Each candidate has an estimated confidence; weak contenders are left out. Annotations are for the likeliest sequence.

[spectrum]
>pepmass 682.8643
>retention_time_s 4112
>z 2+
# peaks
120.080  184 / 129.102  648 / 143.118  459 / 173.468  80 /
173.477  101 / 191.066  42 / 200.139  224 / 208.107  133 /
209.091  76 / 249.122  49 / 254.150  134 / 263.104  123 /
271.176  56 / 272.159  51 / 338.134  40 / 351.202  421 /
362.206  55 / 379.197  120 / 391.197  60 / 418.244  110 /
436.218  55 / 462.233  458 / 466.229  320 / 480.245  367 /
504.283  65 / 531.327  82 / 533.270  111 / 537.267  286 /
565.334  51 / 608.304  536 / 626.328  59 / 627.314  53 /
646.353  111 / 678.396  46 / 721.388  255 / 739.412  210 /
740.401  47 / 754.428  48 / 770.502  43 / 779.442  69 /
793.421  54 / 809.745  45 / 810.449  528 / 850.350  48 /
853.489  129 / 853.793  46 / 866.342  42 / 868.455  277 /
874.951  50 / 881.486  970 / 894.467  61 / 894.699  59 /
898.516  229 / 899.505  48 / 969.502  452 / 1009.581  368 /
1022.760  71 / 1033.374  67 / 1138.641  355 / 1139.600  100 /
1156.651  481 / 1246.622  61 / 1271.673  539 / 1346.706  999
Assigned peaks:
191.066 y2 +DG
338.134 y3 +F
466.229 y4 +K
537.267 y5 +A
608.304 y6 +A
721.388 y7 +I
868.455 y8 +F
969.502 y9 +T
1139.600 y11 +GI
899.505 b9
208.107 b2-H2O
209.091 b2-NH3
379.197 b4-NH3
480.245 b5-NH3
626.328 b6-H2O
627.314 b6-NH3
739.412 b7-H2O
740.401 b7-NH3
810.449 b8-H2O
881.486 b9-H2O
1009.581 b10-H2O
1156.651 b11-H2O
1271.673 b12-H2O
200.139 AK internal
249.122 TF internal
254.150 GIT-H2O internal
263.104 FD internal
271.176 AAK internal
272.159 GIT internal
362.206 ITF internal
391.197 KFD internal
418.244 AAKF internal
462.233 AKFD internal
120.080 F immonium
Candidates:
  QPGITFIAAKFDG 99%
Mods: none
Chemical formula: C64H97N15O18
Monoisotopic mass: 1363.7136 Da
Intensity explained: 62%
From protein: Cathepsin D (CTSD, P07339)
Precursor neutral mass: 1363.714 Da
Stretches of unproven order: Q1-P2, G3-I4, D12-G13

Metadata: Taxon: Homo sapiens. Peptides presented by HLA-DQ8 were immunopurified from one EBV-transformed B lymphoblastoid cell line to identify linear, spliced and modified peptides. The design is a single sample split into HPLC fractions, with no comparison between conditions. Experimental condition: material: B lymphoblastoid cells (EBV-transformed), HLA-DQ8 immunopurified peptides; extract: anti-HLA-DQ immunoaffinity, acid elution. No protease was added before measurement. Which instrument? Orbitrap Fusion.